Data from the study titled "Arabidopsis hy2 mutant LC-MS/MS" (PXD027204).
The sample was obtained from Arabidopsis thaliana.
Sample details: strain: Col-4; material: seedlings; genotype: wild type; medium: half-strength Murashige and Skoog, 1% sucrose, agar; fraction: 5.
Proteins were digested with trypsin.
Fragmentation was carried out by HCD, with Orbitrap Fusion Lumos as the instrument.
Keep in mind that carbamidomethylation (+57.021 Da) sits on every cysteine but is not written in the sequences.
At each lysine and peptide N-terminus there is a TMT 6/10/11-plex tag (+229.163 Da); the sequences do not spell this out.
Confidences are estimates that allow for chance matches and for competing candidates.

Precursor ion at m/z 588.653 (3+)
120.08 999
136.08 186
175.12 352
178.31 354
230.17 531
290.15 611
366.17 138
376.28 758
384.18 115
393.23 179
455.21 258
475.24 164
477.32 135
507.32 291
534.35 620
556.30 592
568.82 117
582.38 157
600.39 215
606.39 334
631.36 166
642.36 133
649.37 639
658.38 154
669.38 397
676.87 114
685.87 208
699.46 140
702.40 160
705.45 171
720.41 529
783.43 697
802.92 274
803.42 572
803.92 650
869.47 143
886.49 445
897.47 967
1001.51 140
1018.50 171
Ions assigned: imm. F = 120.08 | b5+ = 897.47 | y1+ = 376.28 | b4+ = 783.43 | y4+ = 649.37 | y3+ = 534.35 | b2+ = 556.30 | whole tag = 230.17 | y5+ = 720.41 | b3+ = 669.38 | imm. Y = 136.08 | b1+ = 393.23 | y4-H2O+ = 631.36 | y5-H2O+ = 702.40 | a5+ = 869.47 | y2+ = 477.32
Likeliest peptide: YYLNNFADGTK
Confidence in the match: high
Formula: C76[13C]8H124N16[15N]2O23
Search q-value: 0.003
Order not fixed by the main ion series: none